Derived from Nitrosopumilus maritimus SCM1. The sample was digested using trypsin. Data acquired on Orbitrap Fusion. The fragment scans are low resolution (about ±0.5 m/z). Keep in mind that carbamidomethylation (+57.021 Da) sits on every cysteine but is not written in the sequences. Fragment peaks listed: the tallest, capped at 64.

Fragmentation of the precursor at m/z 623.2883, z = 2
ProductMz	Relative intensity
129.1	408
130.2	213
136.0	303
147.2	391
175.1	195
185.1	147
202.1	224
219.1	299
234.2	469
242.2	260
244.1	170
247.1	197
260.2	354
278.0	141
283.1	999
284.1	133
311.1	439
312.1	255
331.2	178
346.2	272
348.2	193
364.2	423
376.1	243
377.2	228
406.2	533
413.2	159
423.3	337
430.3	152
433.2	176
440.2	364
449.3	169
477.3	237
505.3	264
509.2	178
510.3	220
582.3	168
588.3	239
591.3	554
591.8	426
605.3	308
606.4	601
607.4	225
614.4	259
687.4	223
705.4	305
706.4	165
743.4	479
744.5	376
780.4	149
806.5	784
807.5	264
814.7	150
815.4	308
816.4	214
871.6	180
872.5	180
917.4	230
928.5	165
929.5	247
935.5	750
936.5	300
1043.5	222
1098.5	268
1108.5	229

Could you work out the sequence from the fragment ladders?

The precursor has m/z 623.2883 and charge 2+, which gives a neutral mass of 1244.562 Da.

y ladder (C-terminus first), start = water + proton (19.018):
y1 147.2: +128.2 = K/Q
y2 234.2: +87.0 = S
y4 406.2: +172.0 = perhaps A + T, or D + G (order unknown)
y5 505.3: +99.1 = V
y6 606.4: +101.1 = T
y7 705.4: +99.0 = V
y8 806.5: +101.1 = T
y9 935.5: +129.0 = E
y10 1098.5: +163.0 = Y
Between the last y ion and the whole peptide (MH+): 147.1 = tentatively F, or M(+15.99)

b series, read from the N-terminus, beginning at a proton (1.007):
b2 311.1: +310.1 = perhaps F + Y, or M(+15.99) + Y (order unknown)
b3 440.2: +129.1 = E

The steps fix [147.1]YETVTV[172.0]S(K/Q), where a mass stands for residues that they leave open.

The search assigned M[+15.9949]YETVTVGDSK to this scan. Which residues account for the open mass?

147.1 Da is M[+15.9949], whose residues add up to 147.035.
172.0 Da is GD, whose residues add up to 172.048.
Its calculated mass is 1244.559 Da, and the precursor gives 1244.562.

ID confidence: almost certain
What each peak is:
- 129.1: y1-H2O
- 136.0: imm(Y)
- 147.2: y1
- 234.2: y2
- 283.1: a2
- 311.1: b2
- 406.2: y4
- 440.2: b3
- 505.3: y5
- 588.3: y6-H2O
- 606.4: y6
- 607.4: y6 isotope
- 614.4: prec-H2O++
- 687.4: y7-H2O
- 705.4: y7
- 706.4: y7 isotope
- 806.5: y8
- 807.5: y8 isotope
- 935.5: y9
- 936.5: y9 isotope
- 1098.5: y10